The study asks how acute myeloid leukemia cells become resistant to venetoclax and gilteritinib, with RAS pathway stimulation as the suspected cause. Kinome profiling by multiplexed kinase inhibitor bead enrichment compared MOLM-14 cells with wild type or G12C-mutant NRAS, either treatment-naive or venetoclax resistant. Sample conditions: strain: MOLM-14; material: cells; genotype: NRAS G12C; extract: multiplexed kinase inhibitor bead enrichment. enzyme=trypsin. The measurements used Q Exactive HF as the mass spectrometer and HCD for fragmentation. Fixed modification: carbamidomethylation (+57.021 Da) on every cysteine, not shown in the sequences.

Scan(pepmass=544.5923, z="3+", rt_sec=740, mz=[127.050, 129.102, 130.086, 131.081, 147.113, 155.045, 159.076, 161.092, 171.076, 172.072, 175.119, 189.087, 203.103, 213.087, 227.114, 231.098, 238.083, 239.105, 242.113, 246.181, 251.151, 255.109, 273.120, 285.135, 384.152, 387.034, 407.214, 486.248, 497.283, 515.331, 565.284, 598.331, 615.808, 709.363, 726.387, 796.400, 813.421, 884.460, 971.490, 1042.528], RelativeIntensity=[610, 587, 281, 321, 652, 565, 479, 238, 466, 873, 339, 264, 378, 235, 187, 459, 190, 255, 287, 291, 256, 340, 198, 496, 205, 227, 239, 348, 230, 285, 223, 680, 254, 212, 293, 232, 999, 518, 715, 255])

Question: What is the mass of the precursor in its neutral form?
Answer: First m/z − 1.00728, then × 3: 1630.755 Da.

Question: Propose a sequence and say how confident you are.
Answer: GNTETSASASQTNHVK
P(correct): 99%

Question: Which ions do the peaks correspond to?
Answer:
ion	m/z
y1-H2O	129.102
y1-NH3	130.086
int. SA-CO	131.081
y1	147.113
b2-NH3	155.045
int. SA	159.076
int. TS-CO	161.092
int. TS-H2O	171.076
b2	172.072
int. TS	189.087
int. TE-CO	203.103
int. TE-H2O	213.087
int. TE	231.098
y2	246.181
b3-H2O	255.109
b3	273.120
b4-H2O	384.152
y7++	407.214
y9++	486.248
y4	497.283
y11++	565.284
y5	598.331
y12++	615.808
y6-NH3	709.363
y6	726.387
y7-NH3	796.400
y7	813.421
y8	884.460
y9	971.490
y10	1042.528

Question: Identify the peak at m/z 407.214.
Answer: The ion y7++ gives the peak at m/z 407.214; it corresponds to the last 7 residues (SQTNHVK), charge 2+.

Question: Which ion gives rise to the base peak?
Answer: At m/z 813.421 the ion is y7, which denotes the last 7 residues (SQTNHVK), charge 1+.